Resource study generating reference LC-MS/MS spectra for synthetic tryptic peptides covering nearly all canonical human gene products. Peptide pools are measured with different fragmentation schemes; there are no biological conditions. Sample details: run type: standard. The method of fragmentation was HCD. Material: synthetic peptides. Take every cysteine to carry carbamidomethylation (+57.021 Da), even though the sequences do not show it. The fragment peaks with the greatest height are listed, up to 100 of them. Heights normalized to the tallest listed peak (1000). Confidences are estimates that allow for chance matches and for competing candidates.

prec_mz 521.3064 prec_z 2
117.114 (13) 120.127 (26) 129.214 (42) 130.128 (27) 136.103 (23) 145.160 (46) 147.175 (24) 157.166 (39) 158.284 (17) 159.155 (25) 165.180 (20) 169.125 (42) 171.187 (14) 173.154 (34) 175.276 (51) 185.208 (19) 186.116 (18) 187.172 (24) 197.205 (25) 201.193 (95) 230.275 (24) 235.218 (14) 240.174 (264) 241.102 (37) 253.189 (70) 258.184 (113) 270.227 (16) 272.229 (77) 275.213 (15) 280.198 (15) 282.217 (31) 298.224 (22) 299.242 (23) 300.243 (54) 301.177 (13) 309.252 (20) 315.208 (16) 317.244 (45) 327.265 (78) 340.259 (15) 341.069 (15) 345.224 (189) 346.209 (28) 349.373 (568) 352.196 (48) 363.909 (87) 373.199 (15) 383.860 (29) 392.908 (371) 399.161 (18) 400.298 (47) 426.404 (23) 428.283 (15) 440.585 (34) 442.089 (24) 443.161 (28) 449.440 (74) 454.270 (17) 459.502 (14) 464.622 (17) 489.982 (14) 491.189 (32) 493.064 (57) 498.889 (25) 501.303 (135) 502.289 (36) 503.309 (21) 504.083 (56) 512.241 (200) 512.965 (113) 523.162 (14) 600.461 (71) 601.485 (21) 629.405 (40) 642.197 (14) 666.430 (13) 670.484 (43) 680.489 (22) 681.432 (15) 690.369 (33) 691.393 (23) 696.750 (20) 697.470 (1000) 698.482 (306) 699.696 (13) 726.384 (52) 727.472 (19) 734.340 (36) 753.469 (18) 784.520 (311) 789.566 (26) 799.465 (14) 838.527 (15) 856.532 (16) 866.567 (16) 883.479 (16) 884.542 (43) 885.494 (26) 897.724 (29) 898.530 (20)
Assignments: no assignments
Top candidate: GSLSPVTKPR
Match probability: 60%
Other contenders: anything else (40%)